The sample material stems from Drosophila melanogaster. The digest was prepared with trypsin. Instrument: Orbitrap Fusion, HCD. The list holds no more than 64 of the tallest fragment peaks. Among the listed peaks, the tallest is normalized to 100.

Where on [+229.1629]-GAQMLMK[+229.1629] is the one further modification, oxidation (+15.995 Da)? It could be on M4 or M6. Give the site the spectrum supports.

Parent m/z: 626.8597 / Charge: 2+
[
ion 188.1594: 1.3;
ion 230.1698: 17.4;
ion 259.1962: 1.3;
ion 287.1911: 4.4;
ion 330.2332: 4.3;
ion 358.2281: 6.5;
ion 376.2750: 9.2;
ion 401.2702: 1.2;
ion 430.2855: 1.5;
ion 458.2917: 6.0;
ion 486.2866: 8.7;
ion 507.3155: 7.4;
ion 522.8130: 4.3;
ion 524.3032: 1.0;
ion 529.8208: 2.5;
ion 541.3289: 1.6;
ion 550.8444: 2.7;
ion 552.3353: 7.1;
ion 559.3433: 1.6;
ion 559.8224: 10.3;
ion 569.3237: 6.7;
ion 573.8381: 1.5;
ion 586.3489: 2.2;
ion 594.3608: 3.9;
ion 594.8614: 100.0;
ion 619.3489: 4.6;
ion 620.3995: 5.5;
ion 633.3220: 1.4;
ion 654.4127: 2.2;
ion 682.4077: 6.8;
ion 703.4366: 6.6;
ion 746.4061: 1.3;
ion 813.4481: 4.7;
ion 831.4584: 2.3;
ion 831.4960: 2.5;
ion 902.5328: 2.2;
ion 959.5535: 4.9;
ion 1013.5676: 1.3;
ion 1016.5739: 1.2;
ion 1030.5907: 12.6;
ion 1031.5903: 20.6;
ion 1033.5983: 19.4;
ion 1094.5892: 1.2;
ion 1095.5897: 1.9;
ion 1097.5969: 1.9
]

The modification is placed on M4, which gives [+229.1629]-GAQM[+15.9949]LMK[+229.1629]. Checked against y2 at 507.3155, y3 at 620.3995 and b4 at 633.3220: M4 fits, no fit for M6.

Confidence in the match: 99%
Assignments: 230.1698 = tag ion, 259.1962 = a1, 287.1911 = b1, 330.2332 = a2, 358.2281 = b2, 376.2750 = y1, 458.2917 = a3, 486.2866 = b3, 507.3155 = y2, 569.3237 = b4-CH4SO, 594.8614 = precursor-CH4SO(2+), 620.3995 = y3, 633.3220 = b4, 682.4077 = b5-CH4SO, 703.4366 = y4-CH4SO, 746.4061 = b5, 813.4481 = b6-CH4SO, 831.4960 = y5-CH4SO, 902.5328 = y6-CH4SO